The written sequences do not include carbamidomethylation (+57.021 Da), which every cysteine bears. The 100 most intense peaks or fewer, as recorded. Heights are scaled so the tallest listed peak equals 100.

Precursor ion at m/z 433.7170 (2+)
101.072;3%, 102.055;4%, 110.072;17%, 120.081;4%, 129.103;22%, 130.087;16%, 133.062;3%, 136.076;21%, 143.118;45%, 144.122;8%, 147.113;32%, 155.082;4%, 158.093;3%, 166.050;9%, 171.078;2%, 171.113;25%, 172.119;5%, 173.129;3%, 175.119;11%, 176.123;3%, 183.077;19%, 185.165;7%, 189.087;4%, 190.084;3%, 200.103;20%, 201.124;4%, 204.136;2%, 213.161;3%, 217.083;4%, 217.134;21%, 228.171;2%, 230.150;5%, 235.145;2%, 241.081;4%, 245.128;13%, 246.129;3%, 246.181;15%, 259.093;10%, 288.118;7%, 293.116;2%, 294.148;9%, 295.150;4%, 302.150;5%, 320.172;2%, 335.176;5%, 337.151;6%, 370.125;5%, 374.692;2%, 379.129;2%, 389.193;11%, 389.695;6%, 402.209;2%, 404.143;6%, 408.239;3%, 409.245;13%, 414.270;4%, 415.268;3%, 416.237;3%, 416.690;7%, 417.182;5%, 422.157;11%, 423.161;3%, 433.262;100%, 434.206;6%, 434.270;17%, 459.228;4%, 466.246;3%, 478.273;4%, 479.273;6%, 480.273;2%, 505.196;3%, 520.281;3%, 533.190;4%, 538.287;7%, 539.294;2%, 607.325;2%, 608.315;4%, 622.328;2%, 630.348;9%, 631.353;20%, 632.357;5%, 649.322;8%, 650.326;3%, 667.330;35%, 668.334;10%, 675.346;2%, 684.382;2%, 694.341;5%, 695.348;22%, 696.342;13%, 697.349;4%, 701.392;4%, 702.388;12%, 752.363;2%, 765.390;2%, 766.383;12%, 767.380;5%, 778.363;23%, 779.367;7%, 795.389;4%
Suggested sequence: AQEEYVK (99%)
Modified residues: none; Calculated monoisotopic mass: 865.4181 Da; Bond coverage: 6 of 6; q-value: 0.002; Protein: Fructose-bisphosphate aldolase A (ALDOA, P04075); Cleavage: one end was not made by the enzyme; Residues the ladder does not order: none
Assigned peaks: y1 at 147.113, y2 at 246.181, y3 at 409.245, y4 at 538.287, y5 at 667.330, y6 at 795.389, b2 at 200.103, y1-H2O at 129.103, y1-NH3 at 130.087, y2-H2O at 228.171, y4-H2O at 520.281, y5-H2O at 649.322, y6-NH3 at 778.363, y6-H2O++ at 389.193, b2-NH3 at 183.077, internal EEY-H2O at 404.143, internal EEY at 422.157, immonium Q at 101.072, immonium E at 102.055, immonium Y at 136.076, y6-H2O++ iso1 at 389.695, internal EEY iso1 at 423.161, y4 iso1 at 539.294, y5-H2O iso1 at 650.326, y5 iso1 at 668.334, y6-NH3 iso1 at 779.367

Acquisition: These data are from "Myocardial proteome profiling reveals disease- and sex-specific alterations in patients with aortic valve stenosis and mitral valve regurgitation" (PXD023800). Origin (species): Homo sapiens. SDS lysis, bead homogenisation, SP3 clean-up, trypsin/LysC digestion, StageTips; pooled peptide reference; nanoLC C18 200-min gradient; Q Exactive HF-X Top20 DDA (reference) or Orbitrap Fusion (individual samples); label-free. Experimental condition: run type: pooled QC; method: Q Exactive HF-X, label-free data-dependent acquisition, unfractionated. The peptides come from proteins digested with trypsin. Precursors were fragmented using HCD.